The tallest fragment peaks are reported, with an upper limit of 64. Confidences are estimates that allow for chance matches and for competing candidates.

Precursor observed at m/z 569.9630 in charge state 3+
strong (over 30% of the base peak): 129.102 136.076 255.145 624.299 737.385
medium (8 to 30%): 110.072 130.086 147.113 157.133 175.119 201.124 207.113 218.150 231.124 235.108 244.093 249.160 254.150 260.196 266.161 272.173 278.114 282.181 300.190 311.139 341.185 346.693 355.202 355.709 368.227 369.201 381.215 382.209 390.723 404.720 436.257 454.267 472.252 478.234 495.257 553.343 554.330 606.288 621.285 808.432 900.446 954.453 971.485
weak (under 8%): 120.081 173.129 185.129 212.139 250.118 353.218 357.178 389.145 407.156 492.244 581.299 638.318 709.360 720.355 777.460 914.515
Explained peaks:
147.113  y1
218.150  y2
381.215  y3
495.257  y4
624.299  y5
900.446  y7
266.161  b2
255.145  b4++
369.201  b6++
808.432  b7
404.720  b7++
129.102  y1-H2O
130.086  y1-NH3
201.124  y2-NH3
478.234  y4-NH3
606.288  y5-H2O
207.113  int. AY-CO
235.108  int. AY
244.093  int. EN
250.118  int. NY-CO
278.114  int. NY
357.178  int. LEN
389.145  int. ENY-H2O
407.156  int. ENY
110.072  imm(H)
136.076  imm(Y)
Possible sequences:
1. KHKDEVAYLENYAK (0.99)
Calculated mass: 1706.8628 Da
Share of listed intensity explained: 56%
Bonds covered: 9 of 13
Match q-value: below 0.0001
Protein match: 28 kDa inner dynein arm light chain, axonemal (IDA4, Q39604)
Protein's organism: Chlamydomonas reinhardtii
Precursor neutral mass: 1706.867 Da

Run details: Organism: Chlamydomonas reinhardtii. Digestion: trypsin. Spectra were acquired by HCD fragmentation; the instrument was Q Exactive HF.